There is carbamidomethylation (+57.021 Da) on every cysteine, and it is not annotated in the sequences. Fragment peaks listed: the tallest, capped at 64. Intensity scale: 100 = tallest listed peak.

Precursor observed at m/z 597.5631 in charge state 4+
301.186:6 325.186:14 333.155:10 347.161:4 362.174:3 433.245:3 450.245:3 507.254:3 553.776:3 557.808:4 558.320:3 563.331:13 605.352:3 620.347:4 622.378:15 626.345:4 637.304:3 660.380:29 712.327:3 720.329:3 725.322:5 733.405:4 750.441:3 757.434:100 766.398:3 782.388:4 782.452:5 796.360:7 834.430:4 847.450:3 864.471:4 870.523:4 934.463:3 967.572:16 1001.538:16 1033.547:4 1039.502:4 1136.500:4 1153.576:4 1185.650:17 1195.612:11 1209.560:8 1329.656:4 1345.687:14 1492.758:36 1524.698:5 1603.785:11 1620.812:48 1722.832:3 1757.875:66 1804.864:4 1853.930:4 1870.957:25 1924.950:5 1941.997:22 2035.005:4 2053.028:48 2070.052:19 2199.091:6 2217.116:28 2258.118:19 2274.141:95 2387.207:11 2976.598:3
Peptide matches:
- IGFQALHQFCALHNQPPRPR, probability 0.99
Modified residues: only the fixed ones | Molecular formula: C107H163N35O26S | Calculated mass: 2386.2229 Da | Precursor error: +0.2 ppm | Intensity explained: 60% | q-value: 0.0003 | Taxon: Mus musculus
Peak assignments: 622.378 is y_5, 750.441 is y_6, 864.471 is y_7, 1001.538 is y_8, 557.808 is y_9²⁺, 1185.650 is y_10, 1345.687 is y_11, 1492.758 is y_12, 1620.812 is y_13, 1757.875 is y_14, 1870.957 is y_15, 1941.997 is y_16, 2070.052 is y_17, 2217.116 is y_18, 2274.141 is y_19, 637.304 is b_11²⁺, 605.352 is y_5-NH3, 733.405 is y_6-NH3, 847.450 is y_7-NH3, 1603.785 is y_13-NH3, 1853.930 is y_15-NH3, 1924.950 is y_16-NH3, 2053.028 is y_17-NH3, 333.155 is internal-GFQ, 450.245 is internal-QALH

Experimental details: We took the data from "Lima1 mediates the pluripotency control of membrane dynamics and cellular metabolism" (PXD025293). The sample comes from Mus musculus. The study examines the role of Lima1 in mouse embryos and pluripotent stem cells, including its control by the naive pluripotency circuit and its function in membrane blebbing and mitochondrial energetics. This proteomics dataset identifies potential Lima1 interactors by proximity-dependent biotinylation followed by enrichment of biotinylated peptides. Sample details: treatment: proximity-dependent biotinylation of Lima1 interactors; extract: anti-biotin antibody enrichment of biotinylated peptides. The digest was prepared with trypsin. Run on timsTOF Pro. The peak lists were processed by MaxQuant, which moves fragments of known charge to their 1+ m/z.